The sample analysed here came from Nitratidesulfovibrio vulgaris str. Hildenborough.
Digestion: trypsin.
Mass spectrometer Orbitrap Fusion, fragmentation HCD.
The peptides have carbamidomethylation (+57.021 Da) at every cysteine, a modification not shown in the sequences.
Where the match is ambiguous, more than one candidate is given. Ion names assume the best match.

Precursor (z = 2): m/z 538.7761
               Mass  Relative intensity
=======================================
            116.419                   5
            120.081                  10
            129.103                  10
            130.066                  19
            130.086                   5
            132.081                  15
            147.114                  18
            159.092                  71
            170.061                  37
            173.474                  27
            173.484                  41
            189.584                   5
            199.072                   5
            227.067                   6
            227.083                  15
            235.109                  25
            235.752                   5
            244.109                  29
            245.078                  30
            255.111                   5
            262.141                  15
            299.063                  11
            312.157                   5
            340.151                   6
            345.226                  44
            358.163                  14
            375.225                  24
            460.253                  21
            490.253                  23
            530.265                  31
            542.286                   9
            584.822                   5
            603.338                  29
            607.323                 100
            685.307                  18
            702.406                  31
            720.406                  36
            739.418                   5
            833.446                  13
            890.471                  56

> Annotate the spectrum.
ion	m/z
y1+	147.114
y2+	262.141
y3+	375.225
y4+	490.253
y5+	603.338
y6+	702.406
y7+	833.446
y8+	890.471
b2+	244.109
y1-H2O+	129.103
y1-NH3+	130.086
parent-NH3++	530.265
imm(W)	159.092

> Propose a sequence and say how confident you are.
WGMVIDLDK
Certainty: secure, 99%
Other possibilities: none in contention
Probable second peptide in the scan: EDLIFDLGR (2+, m/z 539.28): b2+ 245.078, y3+ 345.226, b3+ 358.163, y4+ 460.253, y5+ 607.323, y6+ 720.406